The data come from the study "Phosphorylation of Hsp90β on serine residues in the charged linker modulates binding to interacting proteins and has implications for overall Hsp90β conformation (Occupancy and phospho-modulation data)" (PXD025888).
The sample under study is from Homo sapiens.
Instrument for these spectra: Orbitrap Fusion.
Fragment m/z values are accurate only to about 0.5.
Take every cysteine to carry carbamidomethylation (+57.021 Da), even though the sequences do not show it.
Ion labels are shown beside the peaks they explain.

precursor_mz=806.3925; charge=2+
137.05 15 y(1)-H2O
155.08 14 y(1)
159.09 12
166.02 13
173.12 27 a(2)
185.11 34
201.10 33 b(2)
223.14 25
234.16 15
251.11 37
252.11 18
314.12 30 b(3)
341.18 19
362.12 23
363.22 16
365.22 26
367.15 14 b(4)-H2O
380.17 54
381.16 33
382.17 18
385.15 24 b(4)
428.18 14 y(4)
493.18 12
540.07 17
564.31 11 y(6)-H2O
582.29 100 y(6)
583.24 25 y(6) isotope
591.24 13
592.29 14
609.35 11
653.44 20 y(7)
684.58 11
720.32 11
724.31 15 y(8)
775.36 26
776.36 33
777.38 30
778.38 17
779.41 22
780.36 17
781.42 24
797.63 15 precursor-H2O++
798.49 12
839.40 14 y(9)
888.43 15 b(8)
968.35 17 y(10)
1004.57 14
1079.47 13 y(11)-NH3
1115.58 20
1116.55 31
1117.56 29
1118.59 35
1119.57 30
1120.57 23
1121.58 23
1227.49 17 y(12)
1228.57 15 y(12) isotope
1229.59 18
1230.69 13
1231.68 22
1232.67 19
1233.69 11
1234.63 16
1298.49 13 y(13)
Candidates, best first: {"SLLAMQEDAAPGGSEK(+8.01)": "confident, 99%"}
Chemical formula: C60[13C]6H110N16[15N]2O26S
Precursor error: +0.2 ppm
Backbone bonds with an ion: 10 of 15
Species: Homo sapiens
Observed mass: 1610.770 Da
Residues whose order the peaks leave open: S1-L2, M5-Q6, P11-G12, G13-E15